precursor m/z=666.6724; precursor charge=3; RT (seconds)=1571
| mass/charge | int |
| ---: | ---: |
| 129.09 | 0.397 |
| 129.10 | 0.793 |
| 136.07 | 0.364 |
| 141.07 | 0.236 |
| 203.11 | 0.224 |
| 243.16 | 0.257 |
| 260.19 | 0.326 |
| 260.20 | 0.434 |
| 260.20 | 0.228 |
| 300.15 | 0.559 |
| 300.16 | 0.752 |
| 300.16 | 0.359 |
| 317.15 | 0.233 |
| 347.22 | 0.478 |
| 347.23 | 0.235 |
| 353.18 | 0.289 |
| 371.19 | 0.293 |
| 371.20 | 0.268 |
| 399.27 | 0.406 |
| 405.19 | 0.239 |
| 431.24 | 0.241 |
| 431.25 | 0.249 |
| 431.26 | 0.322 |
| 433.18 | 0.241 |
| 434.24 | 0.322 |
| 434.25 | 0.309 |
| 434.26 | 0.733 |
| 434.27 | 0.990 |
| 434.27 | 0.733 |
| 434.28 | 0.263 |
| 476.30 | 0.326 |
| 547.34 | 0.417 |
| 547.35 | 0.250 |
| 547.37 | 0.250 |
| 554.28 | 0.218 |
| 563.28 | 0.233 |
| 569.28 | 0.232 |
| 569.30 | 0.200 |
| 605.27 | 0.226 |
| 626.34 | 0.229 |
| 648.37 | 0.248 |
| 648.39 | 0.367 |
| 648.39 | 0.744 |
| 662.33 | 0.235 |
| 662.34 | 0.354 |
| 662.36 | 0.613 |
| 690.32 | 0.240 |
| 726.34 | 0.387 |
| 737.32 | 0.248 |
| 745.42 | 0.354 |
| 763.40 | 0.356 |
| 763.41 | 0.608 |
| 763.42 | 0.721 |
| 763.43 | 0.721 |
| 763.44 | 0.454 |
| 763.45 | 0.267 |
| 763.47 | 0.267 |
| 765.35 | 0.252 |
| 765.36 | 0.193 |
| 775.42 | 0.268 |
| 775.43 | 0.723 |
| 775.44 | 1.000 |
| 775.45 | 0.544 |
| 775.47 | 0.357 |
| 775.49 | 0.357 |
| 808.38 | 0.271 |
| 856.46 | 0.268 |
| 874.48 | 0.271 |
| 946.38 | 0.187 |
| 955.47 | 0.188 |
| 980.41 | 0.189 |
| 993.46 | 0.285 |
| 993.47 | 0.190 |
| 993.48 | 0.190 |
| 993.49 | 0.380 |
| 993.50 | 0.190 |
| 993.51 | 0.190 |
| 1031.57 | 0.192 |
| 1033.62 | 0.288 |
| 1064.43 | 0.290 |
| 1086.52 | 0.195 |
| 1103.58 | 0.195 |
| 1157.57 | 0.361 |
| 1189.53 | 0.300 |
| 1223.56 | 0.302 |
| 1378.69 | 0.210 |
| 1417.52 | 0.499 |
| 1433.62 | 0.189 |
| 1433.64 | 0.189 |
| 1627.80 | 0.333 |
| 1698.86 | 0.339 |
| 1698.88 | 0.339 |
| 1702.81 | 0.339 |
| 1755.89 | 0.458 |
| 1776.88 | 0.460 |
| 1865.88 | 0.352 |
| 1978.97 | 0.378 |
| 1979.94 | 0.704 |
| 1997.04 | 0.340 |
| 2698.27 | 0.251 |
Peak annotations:
m/z 260.20: y2 +KL
m/z 347.22: y3 +S
m/z 434.26: y4 +S
m/z 547.35: y5 +I
m/z 648.39: y6 +T
m/z 763.42: y7 +D
m/z 1223.56: y11
m/z 1627.80: y14 +KYI
m/z 1698.86: y15 +A
m/z 300.16: b3 +ADL
m/z 371.19: b4 +A
m/z 662.34: b6 +KY
m/z 775.43: b7 +I
m/z 993.47: b9 +CD
m/z 554.28: b10++ +N
m/z 726.34: b13++ +QDT
m/z 745.42: y7-H2O
m/z 955.47: y17-NH3++
m/z 353.18: b4-H2O
m/z 1433.64: b13-H2O
Interpretation: ADLAKYICDNQDTISSKL
Reliability: near certain
Monoisotopic mass: 1996.9776 Da | Precursor mass error: +8.9 ppm | Matched intensity: 23% | Bonds covered: 12 of 17 | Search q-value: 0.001 | From protein: Albumin (ALB, P02769) | Organism: Bos taurus

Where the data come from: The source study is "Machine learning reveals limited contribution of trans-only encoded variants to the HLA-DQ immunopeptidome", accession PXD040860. Material from Homo sapiens was analysed. The sample: run type: fraction series; strain: IHW09023; material: HLA-homozygous B lymphoblastoid cells; medium: RPMI with 15% fetal bovine serum and sodium pyruvate; extract: HLA-DQ-bound peptides (SPVL3 antibody affinity eluate); fraction: RP-HPLC fraction 23. Protease: none. Tandem mass spectra were obtained on TripleTOF 5600.